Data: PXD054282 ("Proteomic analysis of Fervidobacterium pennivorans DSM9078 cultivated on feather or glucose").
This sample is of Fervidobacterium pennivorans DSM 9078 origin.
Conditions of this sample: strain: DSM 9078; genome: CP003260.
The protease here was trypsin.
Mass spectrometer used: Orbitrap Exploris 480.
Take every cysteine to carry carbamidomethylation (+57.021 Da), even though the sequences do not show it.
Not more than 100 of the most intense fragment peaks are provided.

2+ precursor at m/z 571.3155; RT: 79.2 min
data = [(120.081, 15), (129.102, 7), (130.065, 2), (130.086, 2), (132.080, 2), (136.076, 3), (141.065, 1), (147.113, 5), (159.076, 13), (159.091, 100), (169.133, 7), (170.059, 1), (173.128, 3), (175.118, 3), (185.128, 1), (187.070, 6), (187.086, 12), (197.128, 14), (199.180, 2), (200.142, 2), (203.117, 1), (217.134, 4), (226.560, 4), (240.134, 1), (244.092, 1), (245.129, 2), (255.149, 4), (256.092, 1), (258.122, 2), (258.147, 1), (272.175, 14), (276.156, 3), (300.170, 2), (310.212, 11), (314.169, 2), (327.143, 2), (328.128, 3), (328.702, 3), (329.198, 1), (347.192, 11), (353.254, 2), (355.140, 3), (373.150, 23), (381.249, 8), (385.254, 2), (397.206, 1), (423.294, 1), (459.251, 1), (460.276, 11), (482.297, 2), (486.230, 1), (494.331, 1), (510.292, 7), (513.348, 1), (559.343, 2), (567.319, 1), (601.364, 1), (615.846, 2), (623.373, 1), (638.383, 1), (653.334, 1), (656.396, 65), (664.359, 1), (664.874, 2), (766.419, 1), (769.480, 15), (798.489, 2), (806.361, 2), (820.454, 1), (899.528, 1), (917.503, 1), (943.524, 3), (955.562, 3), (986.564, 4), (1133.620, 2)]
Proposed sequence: DAWIPVIAEK
Confidence: 99%
Formula: C54H84N12O15; Calculated monoisotopic mass: 1140.6179 Da; Bonds covered: 8 of 9; Protein match: ABC-type dipeptide transport system, periplasmic component (Ferpe_0409, H9UAK6); Organism: Fervidobacterium pennivorans; Neutral mass: 1140.616 Da; Residues the ladder does not order: D1-A2
Annotated peaks: 129.10 y1-H2O+; 130.09 y1-NH3+; 147.11 y1+; 159.08 a2+; 159.09 Imm-W; 169.13 PV-CO internal; 185.13 IA internal; 187.07 b2+; 197.13 PV internal; 258.12 AW internal; 258.15 y2-H2O+; 272.18 WI-CO internal; 276.16 y2+; 300.17 WI internal; 310.21 IPV internal; 314.17 IAE internal; 328.70 y6++; 347.19 y3+; 355.14 b3-H2O+; 373.15 b3+; 381.25 PVIA internal; 423.29 IPVI internal; 460.28 y4+; 486.23 b4+; 510.29 PVIAE internal; 559.34 y5+; 638.38 y6-H2O+; 656.40 y6+; 769.48 y7+; 955.56 y8+